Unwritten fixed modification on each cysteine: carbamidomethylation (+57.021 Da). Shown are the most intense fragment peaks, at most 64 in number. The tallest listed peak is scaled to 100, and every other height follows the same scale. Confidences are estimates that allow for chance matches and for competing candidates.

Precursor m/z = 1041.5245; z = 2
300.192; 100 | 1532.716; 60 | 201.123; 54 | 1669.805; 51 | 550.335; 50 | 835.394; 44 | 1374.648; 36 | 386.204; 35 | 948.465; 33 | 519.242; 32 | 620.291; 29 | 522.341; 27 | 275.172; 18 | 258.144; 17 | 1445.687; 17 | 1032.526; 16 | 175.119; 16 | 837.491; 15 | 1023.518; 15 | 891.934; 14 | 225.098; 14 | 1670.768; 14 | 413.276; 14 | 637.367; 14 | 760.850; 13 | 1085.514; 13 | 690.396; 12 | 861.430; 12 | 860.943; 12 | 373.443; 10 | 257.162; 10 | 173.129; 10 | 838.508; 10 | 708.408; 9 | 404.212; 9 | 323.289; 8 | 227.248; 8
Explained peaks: 300.192 = b3, 1532.716 = y14, 201.123 = b2, 550.335 = b5, 835.394 = y15²⁺, 1374.648 = y12, 386.204 = y3-H2O, 948.465 = y8, 519.242 = y4, 620.291 = y5, 522.341 = a5, 275.172 = y2, 258.144 = y2-NH3, 1445.687 = y13, 1032.526 = precursor-H2O²⁺, 891.934 = y16²⁺, 225.098 = HS internal, 413.276 = b4, 637.367 = b6, 1085.514 = y9, 690.396 = b7-H2O, 861.430 = y7, 257.162 = y2-H2O, 173.129 = a2, 708.408 = b7, 404.212 = y3
ID: SLVIHSASTTHSQLTDEQK
Assignment confidence: 99%
Other contenders: nothing close
Molecular formula: C87H144N26O33; Precursor mass error: -2.1 ppm; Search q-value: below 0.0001; Protein: O-acetylhomoserine sulfhydrolase (Pden_1933, A1B3D2); Location: 375-393; Protein's organism: Paracoccus denitrificans; Precursor neutral mass: 2081.034 Da; Residues whose order the peaks leave open: S1-L2, S8-T10, Q13-L14, Q18-K19

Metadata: The origin of the sample is Paracoccus denitrificans PD1222. Sample details: strain: PD1222; material: cells; time: mid-exponential phase; extract: SDS lysate, tryptic peptides (SP3). The peptides result from digestion with trypsin. The mass spectrometer was Q Exactive.